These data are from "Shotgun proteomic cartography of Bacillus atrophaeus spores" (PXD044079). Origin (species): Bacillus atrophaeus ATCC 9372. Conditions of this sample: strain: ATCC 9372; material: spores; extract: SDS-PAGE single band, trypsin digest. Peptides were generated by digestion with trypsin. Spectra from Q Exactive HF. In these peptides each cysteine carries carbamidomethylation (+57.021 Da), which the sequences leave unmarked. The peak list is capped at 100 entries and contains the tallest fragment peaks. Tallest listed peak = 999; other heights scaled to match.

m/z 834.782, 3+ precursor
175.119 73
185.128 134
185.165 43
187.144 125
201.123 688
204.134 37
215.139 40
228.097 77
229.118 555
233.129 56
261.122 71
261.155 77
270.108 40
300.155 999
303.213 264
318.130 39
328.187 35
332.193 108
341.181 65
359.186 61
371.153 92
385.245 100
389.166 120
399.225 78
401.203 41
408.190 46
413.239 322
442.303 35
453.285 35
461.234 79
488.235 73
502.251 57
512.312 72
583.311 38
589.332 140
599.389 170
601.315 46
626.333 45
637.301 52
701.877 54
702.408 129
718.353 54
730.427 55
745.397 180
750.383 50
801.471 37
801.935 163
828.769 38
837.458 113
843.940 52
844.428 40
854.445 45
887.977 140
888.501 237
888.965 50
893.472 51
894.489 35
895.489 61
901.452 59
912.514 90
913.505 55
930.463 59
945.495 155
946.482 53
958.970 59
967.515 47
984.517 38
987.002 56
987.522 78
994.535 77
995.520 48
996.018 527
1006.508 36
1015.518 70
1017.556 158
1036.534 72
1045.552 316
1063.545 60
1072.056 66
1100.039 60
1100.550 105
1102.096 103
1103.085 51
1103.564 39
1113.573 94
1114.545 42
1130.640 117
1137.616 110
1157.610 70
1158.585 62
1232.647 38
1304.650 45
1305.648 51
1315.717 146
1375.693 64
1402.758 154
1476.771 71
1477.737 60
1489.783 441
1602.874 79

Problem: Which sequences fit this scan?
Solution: DIALVTDTAISSGQLESVIKEAGGK (confidence 99%)

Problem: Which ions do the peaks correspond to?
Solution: {"300.16": "b3", "201.12": "a2", "229.12": "b2", "996.02": "y20++", "1489.78": "y15", "413.24": "b4", "1045.55": "y21++", "745.40": "y15++", "801.94": "y16++", "1017.56": "y10", "945.50": "y19++", "1402.76": "y14", "1315.72": "y13", "589.33": "y6", "887.98": "y18++", "185.13": "internal-IA", "702.41": "y7", "389.17": "internal-TDTA", "1130.64": "y11", "837.46": "y17++", "1137.62": "y23++", "332.19": "y4", "1102.10": "y22++", "385.25": "a4", "1602.87": "y16", "461.23": "y5", "261.16": "y3", "512.31": "b5", "1036.53": "y21-H2O++", "987.00": "y20-H2O++", "701.88": "y14++", "401.20": "internal-DTAI", "318.13": "internal-TDT", "828.77": "parent-H2O+++", "801.47": "y8", "204.13": "y2"}

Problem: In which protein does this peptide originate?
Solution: Phenylalanine--tRNA ligase beta subunit (pheT, A0ABM5LZQ7), residues 718 to 742.

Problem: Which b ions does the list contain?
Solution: b2, b3, b4 and b5.

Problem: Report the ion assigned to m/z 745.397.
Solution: m/z 745.397 = y15++; the last 15 residues (SSGQLESVIKEAGGK), charge 2+.